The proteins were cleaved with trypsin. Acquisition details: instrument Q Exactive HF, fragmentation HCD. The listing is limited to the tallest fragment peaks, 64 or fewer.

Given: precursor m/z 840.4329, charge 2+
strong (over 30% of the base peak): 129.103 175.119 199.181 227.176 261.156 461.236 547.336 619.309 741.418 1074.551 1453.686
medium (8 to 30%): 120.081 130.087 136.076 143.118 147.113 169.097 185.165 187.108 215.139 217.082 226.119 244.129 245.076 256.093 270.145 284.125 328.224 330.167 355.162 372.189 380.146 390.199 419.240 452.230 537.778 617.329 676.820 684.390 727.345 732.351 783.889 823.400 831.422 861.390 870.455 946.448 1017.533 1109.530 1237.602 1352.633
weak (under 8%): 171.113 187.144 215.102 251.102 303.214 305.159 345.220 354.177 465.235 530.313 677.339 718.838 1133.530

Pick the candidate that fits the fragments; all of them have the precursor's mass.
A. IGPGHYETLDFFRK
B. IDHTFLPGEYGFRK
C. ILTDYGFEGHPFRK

C, i.e. ILTDYGFEGHPFRK.

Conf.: near certain
Identified fragments: 147.11 y1, 303.21 y2, 547.34 y4, 684.39 y5, 741.42 y6, 870.46 y7, 1017.53 y8, 1074.55 y9, 537.78 y9(2+), 1237.60 y10, 619.31 y10(2+), 1352.63 y11, 676.82 y11(2+), 1453.69 y12, 727.35 y12(2+), 783.89 y13(2+), 227.18 b2, 328.22 b3, 1133.53 b10, 129.10 y1-H2O, 130.09 y1-NH3, 530.31 y4-NH3, 718.84 y12-NH3(2+), 199.18 a2, 831.42 precursor-H2O(2+), 187.14 int. LT-CO, 215.14 int. LT, 217.08 int. TD, 330.17 int. LTD, 380.15 int. TDY, 120.08 Imm-F, 136.08 Imm-Y